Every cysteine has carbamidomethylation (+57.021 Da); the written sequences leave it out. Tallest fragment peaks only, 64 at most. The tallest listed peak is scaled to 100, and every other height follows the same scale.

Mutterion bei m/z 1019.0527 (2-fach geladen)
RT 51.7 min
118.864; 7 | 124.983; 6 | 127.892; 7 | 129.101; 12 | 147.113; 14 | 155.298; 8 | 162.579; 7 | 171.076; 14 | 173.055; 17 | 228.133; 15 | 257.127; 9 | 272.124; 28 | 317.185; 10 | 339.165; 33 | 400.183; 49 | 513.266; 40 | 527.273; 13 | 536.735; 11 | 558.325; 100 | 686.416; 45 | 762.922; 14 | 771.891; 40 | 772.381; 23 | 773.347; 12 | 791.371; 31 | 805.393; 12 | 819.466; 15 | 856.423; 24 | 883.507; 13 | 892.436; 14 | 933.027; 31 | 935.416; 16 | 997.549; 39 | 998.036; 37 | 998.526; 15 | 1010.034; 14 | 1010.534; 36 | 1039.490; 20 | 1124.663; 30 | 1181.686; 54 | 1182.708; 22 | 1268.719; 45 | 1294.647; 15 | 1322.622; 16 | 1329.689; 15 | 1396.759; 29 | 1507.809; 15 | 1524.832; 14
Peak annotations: [(129.101, "y1-H2O"), (147.113, "y1"), (173.055, "b1"), (228.133, "internal VQ"), (272.124, "b2"), (400.183, "b3"), (513.266, "b4"), (558.325, "y6"), (686.416, "y7"), (762.922, "y15²⁺"), (819.466, "y16²⁺"), (856.423, "b7"), (933.027, "y18²⁺"), (1010.534, "p-NH3²⁺"), (1124.663, "y11"), (1181.686, "y12"), (1268.719, "y13"), (1507.809, "y15-NH3"), (1524.832, "y15")]
Hits:
  [Carbamyl]-EVQLQQSGPELVKPGASVK - probable
Modified residues: carbamylation on the N-terminus
Elemental formula: C88H149N25O30
Calculated monoisotopic mass: 2036.0902 Da
Error: +0.3 ppm
Backbone bonds with an ion: 10 of 18
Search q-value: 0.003
Neutral mass: 2036.091 Da
Stretches of unproven order: P9-V12, P14-V18

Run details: The sample originates from Homo sapiens. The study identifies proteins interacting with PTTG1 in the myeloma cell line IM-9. Conditions of this sample: strain: IM-9; material: cells; genotype: overexpression of HA-PTTG1; treatment: anti-HA immunoprecipitation (bait HA-PTTG1); extract: anti-HA agarose immunoprecipitate, SDS-PAGE gel bands. Protease: trypsin. Setup: LTQ Orbitrap, HCD.